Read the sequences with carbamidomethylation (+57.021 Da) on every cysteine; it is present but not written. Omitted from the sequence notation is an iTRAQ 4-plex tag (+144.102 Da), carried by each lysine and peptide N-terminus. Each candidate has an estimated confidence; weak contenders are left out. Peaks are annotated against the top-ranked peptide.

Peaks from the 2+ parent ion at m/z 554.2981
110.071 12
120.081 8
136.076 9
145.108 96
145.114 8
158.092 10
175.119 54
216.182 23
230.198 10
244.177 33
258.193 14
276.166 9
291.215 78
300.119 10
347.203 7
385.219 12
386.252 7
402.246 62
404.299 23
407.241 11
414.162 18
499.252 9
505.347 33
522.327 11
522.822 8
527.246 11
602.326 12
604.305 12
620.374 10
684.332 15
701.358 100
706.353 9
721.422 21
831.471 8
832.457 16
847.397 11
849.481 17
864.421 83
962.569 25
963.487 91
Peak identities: imm. Y (136.076) | whole tag (145.108) | y1-NH3 (158.092) | y1 (175.119) | a1 (216.182) | b1 (244.177) | int. PSD (300.119) | y3-NH3 (385.219) | y3 (402.246) | b2 (407.241) | int. PSDN (414.162) | int. PSDNI (527.246) | y5 (604.305) | y6-NH3 (684.332) | y6 (701.358) | b5 (706.353) | y7-NH3 (847.397) | y7 (864.421)
Top candidate: VYPSDNIR 99%
PTMs: only the fixed ones; Molecular formula: C46[13C]3H78N13[15N]O15; Precursor mass error: -2.3 ppm; Matched intensity: 57%; Cleavages seen: 5 of 7; From protein: Nuclear pore membrane glycoprotein 210 (Nup210, Q9QY81); Residues: 380-387; Taxon: Mus musculus; Measured neutral mass: 1106.582 Da

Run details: The sample was sourced from Mus musculus. Conditions of this sample: material: sperm; itraq mix: Cmtm4 knockout and wild type. Proteins were subjected to digestion with trypsin. Acquisition instrument: Q Exactive.